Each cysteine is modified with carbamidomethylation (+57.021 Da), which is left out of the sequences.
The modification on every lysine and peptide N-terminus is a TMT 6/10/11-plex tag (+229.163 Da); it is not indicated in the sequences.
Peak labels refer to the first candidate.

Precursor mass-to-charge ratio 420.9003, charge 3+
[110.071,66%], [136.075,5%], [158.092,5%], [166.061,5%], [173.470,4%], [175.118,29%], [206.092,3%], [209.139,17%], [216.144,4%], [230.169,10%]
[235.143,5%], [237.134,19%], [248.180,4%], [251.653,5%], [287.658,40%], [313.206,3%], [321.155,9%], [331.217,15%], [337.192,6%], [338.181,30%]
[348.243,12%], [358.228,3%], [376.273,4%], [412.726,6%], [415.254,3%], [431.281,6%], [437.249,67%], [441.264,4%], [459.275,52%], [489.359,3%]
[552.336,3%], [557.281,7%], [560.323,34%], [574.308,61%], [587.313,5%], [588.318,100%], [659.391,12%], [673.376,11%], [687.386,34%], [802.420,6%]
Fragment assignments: 588.318 -> b3 | 437.249 -> y3 | 110.071 -> imm. H | 574.308 -> y4 | 459.275 -> b2 | 287.658 -> y4(2+) | 560.323 -> a3 | 687.386 -> b4 | 338.181 -> y2 | 175.118 -> y1 | 237.134 -> internal VH | 209.139 -> internal VH-CO | 331.217 -> b1 | 659.391 -> a4 | 673.376 -> y5 | 230.169 -> cleaved tag | 321.155 -> y2-NH3 | 557.281 -> y4-NH3 | 337.192 -> y5(2+) | 431.281 -> a2 | 802.420 -> y6 | 412.726 -> b5(2+) | 158.092 -> y1-NH3 | 136.075 -> imm. Y | 441.264 -> b2-H2O
Hits: {"TQEVHVYR": "almost certain"}
Error: -2.7 ppm
Matched intensity: 91%
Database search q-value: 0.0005
Protein match: Mitochondrial import inner membrane translocase subunit TIM44 (CTHT_0056450, G0SC98)
Organism: Chaetomium thermophilum
Observed mass: 1259.679 Da

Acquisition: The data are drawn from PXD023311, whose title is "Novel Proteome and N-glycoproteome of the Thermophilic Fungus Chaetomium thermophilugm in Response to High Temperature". The sample was taken from Thermochaetoides thermophila. The sample: strain: CGMCC 3.17990; material: mycelium; medium: CCM medium; time: 3 days growth; temperature: 30, 50 and 55 °C mixed in one TMT set; fraction: 16. The protein sample was treated with trypsin for digestion. Spectra were acquired by HCD fragmentation; the instrument was Q Exactive Plus.